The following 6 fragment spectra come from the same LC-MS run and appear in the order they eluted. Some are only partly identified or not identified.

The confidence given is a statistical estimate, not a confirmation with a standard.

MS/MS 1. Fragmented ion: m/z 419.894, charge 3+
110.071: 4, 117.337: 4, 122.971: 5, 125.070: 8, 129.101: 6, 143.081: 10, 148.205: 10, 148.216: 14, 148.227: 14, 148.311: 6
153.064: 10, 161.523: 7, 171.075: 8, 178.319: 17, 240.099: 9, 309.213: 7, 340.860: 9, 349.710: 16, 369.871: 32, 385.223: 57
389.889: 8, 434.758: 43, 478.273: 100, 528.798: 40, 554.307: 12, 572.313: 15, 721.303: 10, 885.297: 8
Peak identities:
| m/z | ion |
|---|---|
| 385.22 | y8^2 |
| 434.76 | y9^2 |
| 478.27 | y10^2 |
| 528.80 | y11^2 |
| 572.31 | y12^2 |
| 143.08 | AA internal |
Top candidate: GGSTSVAAARPAGR
Reliability: 0.90
Calculated monoisotopic mass: 1256.6585 Da
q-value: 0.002

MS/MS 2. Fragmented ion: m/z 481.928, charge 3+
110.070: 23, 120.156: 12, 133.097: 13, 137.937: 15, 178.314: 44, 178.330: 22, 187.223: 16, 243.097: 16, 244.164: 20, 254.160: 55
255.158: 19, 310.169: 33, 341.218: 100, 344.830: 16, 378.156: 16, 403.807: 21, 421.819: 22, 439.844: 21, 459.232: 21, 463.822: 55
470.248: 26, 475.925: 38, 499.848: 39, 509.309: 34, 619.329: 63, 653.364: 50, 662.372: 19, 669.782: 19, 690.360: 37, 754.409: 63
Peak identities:
| m/z | ion |
|---|---|
| 244.16 | y2 |
| 341.22 | y3 |
| 509.31 | y5 |
| 255.16 | y5^2 |
| 653.36 | y7 |
| 754.41 | y8 |
| 254.16 | b2 |
| 619.33 | b6 |
| 310.17 | b6^2 |
| 690.36 | b7 |
| 459.23 | b10-H2O^2 |
| 662.37 | a7 |
| 475.93 | precursor-H2O^3 |
Top candidate: RPPPNGATGSPAPPK
Reliability: 0.95
Calculated monoisotopic mass: 1442.7630 Da
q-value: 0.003

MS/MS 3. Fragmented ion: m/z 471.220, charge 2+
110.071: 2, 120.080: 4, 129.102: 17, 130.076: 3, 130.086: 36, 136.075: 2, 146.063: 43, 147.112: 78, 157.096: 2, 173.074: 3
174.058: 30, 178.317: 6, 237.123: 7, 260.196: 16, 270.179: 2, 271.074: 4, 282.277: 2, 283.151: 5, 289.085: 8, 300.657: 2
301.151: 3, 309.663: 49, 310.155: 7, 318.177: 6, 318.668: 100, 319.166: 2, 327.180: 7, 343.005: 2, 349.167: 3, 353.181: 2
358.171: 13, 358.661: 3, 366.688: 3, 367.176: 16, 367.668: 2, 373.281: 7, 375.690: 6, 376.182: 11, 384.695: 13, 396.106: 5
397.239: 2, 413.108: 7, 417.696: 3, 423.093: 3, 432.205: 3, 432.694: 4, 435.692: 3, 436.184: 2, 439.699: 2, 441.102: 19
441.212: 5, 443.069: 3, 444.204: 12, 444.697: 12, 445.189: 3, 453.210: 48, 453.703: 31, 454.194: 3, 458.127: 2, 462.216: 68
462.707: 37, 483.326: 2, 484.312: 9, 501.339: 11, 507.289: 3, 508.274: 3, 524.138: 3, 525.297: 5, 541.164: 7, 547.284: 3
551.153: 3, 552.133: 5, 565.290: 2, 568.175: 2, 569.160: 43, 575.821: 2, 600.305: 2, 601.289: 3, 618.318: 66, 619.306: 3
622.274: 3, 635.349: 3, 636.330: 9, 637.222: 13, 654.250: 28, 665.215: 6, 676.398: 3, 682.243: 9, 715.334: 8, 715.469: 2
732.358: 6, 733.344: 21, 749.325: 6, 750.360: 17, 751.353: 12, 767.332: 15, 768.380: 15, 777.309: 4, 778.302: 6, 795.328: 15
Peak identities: -
Top candidate: none found

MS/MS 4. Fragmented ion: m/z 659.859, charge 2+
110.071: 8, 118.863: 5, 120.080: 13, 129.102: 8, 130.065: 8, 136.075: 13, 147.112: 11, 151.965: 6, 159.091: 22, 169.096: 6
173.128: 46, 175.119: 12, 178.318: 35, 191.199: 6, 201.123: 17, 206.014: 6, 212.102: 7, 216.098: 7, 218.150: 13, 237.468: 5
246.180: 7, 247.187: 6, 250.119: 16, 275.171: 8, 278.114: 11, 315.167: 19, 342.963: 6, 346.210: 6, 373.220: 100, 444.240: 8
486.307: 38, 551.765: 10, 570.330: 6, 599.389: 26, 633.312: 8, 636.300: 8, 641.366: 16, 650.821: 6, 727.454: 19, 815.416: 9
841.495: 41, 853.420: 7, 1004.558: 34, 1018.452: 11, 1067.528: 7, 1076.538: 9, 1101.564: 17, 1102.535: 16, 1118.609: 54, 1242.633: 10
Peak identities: -
Top candidate: no peptide assigned

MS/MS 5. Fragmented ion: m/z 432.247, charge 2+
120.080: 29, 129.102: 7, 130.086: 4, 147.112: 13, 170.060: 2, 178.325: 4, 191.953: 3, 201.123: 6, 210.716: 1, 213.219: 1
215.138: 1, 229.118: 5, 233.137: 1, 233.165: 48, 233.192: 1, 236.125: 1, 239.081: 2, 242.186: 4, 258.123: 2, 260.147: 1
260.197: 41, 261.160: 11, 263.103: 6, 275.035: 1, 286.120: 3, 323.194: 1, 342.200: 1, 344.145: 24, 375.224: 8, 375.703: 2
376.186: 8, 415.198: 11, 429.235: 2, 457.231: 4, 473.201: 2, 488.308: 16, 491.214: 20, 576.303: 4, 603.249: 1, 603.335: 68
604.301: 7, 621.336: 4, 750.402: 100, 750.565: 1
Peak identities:
| m/z | ion |
|---|---|
| 147.11 | y1 |
| 260.20 | y2 |
| 375.22 | y3 |
| 488.31 | y4 |
| 603.34 | y5 |
| 750.40 | y6 |
| 375.70 | y6^2 |
| 261.16 | b2 |
| 376.19 | b3 |
| 604.30 | b5 |
| 129.10 | y1-H2O |
| 130.09 | y1-NH3 |
| 242.19 | y2-H2O |
| 233.17 | a2 |
| 576.30 | a5 |
| 201.12 | DL-CO internal |
| 229.12 | DL internal |
| 263.10 | FD internal |
| 342.20 | LDI internal |
| 344.15 | DLD internal |
| 457.23 | DLDI internal |
| 491.21 | FDLD internal |
| 120.08 | immonium F |
Top candidate: IFDLDIK
Reliability: 0.95
Calculated monoisotopic mass: 862.4800 Da
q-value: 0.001

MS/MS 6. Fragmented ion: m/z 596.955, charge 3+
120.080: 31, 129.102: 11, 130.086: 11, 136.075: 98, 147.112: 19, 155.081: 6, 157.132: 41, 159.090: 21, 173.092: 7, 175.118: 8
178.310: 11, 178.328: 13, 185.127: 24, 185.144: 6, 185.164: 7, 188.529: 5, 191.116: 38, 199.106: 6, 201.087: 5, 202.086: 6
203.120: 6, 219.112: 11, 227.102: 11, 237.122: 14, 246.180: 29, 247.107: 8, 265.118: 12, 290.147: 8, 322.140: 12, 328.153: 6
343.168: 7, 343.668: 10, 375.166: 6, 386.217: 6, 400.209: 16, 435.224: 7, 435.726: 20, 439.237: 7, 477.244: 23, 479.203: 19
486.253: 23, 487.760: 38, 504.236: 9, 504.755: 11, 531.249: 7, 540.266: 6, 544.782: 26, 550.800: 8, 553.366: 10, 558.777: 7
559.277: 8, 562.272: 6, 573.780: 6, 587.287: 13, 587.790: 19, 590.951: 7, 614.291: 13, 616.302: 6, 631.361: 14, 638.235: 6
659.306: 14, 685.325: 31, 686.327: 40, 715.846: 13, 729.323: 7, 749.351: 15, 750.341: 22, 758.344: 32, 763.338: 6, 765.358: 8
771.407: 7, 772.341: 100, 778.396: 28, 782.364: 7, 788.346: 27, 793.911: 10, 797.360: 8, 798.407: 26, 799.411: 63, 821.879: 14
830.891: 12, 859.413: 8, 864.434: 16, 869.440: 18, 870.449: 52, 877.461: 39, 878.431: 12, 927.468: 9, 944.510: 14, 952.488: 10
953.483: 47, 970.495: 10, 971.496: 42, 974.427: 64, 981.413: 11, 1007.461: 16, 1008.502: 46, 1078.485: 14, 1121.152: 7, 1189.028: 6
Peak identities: -
Top candidate: unidentified

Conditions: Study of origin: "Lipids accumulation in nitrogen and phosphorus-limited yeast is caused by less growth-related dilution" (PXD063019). Species listed for the study: Yarrowia lipolytica and Rhodotorula toruloides. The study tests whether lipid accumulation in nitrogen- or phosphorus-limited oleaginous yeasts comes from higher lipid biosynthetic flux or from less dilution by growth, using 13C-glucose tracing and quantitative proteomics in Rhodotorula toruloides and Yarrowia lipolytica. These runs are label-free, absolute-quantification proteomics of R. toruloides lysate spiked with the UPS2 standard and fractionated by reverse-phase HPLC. Conditions of this sample: strain: IFO0880; material: cells; method: label-free data-dependent acquisition, Orbitrap Fusion Lumos. Digestion enzyme: trypsin. These are HCD spectra.